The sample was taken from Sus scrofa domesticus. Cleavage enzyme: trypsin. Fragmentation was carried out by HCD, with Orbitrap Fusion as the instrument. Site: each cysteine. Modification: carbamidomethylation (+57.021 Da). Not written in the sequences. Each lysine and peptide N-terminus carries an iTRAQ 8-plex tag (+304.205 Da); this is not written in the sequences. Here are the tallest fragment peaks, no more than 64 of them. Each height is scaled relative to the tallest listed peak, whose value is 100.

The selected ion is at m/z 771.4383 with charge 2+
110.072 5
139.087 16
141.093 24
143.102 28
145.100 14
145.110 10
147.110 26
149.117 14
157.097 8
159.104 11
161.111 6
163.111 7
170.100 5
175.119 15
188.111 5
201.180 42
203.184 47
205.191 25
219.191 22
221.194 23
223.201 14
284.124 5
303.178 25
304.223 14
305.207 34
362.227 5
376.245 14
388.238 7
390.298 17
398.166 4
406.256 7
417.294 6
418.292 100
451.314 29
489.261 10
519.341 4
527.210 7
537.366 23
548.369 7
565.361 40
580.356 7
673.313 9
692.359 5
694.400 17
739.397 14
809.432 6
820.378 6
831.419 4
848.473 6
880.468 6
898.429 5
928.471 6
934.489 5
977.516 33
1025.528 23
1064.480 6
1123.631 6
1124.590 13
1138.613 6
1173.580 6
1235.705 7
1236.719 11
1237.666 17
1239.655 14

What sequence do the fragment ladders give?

The precursor sits at m/z 771.4383 with charge 2+, so the neutral mass is 1540.862 Da.

From a start of water plus a proton (19.018), the y ions read from the C-terminal end:
y1 451.314: +432.296 = K(+304.21)
y2 580.356: +129.042 = E
y3 694.400: +114.044 = N
y4 809.432: +115.032 = D
y5 880.468: +71.036 = A
y6 977.516: +97.048 = P
y7 1124.590: +147.074 = F
From the last y ion to the whole peptide (MH+): 417.28 = L/I with the terminal +304.21

b series from the N-terminal end, starting value H+ (1.007):
b1 418.292: +417.285 = L/I with the terminal +304.21
b2 565.361: +147.069 = F
b(n) 848.473: +283.112 = a gap that this step does not resolve
The whole peptide (MH+ - H2O) lies 675.39 above the last b ion, matching a gap that this step does not resolve

Peptide: LFPADNEK | calculated mass: 1540.871 Da. The mass differences alone cannot distinguish L from I.

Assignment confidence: 99%
Assignments:
451.314 y1
580.356 y2
694.400 y3
809.432 y4
880.468 y5
977.516 y6
489.261 y6^2+
1124.590 y7
418.292 b1
565.361 b2
848.473 b5
390.298 a1
537.366 a2
284.124 PAD internal
398.166 PADN internal
527.210 PADNE internal